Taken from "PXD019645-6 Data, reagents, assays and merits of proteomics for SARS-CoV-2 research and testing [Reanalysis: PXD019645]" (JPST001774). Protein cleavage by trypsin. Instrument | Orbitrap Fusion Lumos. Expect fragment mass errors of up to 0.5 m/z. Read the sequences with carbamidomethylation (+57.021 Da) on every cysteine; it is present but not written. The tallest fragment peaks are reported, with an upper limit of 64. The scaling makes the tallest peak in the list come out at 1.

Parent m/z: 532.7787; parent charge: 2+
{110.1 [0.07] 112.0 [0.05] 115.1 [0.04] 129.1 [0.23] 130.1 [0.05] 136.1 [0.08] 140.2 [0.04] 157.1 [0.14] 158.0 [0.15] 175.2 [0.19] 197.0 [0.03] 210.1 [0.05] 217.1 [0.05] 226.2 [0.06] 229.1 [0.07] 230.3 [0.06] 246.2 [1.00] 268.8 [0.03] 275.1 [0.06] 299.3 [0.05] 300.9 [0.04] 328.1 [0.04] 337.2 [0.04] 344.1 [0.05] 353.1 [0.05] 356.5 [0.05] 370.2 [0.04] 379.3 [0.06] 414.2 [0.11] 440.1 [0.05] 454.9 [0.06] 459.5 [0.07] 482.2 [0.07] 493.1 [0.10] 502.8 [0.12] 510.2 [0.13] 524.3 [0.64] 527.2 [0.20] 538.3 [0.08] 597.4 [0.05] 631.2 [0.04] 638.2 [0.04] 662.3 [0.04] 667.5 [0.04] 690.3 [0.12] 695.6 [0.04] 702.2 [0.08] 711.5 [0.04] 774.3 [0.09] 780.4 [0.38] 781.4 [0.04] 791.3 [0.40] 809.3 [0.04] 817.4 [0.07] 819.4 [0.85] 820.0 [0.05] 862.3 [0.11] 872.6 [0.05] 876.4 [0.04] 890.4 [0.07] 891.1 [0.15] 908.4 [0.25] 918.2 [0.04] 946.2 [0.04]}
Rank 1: RQLEYEAR
How sure: 0.99
Close rivals: none
PTMs: none | Theoretical neutral mass: 1063.5411 Da | Precursor mass error: +1.7 ppm | Intensity explained: 52% | Bond coverage: 6 of 7 | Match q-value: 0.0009 | Precursor neutral mass: 1063.543 Da
What each peak is:
m/z 129.1: a1
m/z 136.1: immonium Y
m/z 157.1: y1-H2O
m/z 158.0: y1-NH3
m/z 175.2: y1
m/z 229.1: y2-NH3
m/z 246.2: y2
m/z 370.2: a3
m/z 510.2: b4-NH3
m/z 527.2: b4
m/z 538.3: y4
m/z 662.3: a5
m/z 690.3: b5
m/z 780.4: y6
m/z 781.4: y6 M+1
m/z 819.4: b6
m/z 908.4: y7